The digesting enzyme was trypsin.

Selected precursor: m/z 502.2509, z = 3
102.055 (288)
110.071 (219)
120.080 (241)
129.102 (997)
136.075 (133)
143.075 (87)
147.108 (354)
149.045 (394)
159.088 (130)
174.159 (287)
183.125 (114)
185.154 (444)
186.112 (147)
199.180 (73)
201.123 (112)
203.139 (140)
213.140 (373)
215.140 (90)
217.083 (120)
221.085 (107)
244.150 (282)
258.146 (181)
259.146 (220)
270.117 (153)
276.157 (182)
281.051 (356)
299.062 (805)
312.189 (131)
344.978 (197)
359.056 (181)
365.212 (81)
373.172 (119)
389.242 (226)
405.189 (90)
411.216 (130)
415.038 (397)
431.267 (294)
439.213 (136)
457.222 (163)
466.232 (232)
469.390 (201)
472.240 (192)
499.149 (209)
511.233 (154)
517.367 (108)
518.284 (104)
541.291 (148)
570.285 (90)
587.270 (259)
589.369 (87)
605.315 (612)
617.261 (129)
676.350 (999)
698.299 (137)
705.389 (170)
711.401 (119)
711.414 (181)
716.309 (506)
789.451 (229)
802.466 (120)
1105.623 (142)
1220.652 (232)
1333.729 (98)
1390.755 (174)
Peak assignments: 276.16: y2+; 389.24: y3+; 518.28: y4+; 605.32: y5+; 676.35: y6+; 373.17: b3+; 472.24: b4+; 587.27: b5+; 716.31: b6+; 129.10: y1-H2O+; 258.15: y2-H2O+; 698.30: b6-H2O+; 102.06: imm. E
Candidate sequences:
* DKEVDELASELEK (0.99)
Mods: none | Precursor error: +0.3 ppm | Matched intensity: 32% | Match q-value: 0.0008 | Measured neutral mass: 1503.731 Da | Order not fixed by the main ion series: D1-E3, E12-K13